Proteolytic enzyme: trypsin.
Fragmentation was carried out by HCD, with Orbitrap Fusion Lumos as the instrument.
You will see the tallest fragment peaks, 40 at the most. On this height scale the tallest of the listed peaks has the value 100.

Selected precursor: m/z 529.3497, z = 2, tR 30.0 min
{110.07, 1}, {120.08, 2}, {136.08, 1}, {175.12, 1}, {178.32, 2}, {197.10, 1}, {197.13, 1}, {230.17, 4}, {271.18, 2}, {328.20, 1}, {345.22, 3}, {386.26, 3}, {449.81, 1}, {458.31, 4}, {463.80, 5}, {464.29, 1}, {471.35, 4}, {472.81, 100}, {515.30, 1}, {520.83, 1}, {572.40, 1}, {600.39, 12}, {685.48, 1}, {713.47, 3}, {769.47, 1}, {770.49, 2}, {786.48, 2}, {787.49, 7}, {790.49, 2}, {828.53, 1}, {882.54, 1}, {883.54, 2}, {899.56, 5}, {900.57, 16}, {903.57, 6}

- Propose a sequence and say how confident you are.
  LK[+229.1629]EIGRI
Match probability: 95%

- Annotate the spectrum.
  - whole tag, 230.17
- y2-NH3, 271.18
- y3-NH3, 328.20
- y3, 345.22
- y4, 458.31
- b6^2, 463.80
- y6-NH3^2, 464.29
- b2, 471.35
- y6^2, 472.81
- precursor-NH3^2, 520.83
- a3, 572.40
- b3, 600.39
- a4, 685.48
- b4, 713.47
- b5, 770.49

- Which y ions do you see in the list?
  y3, y4 and y6.

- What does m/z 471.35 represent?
  The peak at m/z 471.35 is the ion b2, which here means the first 2 residues (LK), charge 1+.

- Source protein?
  Electron transfer flavoprotein subunit beta (ETFB, P38117), residues 249 to 255 (other genes whose proteins hold it: 1).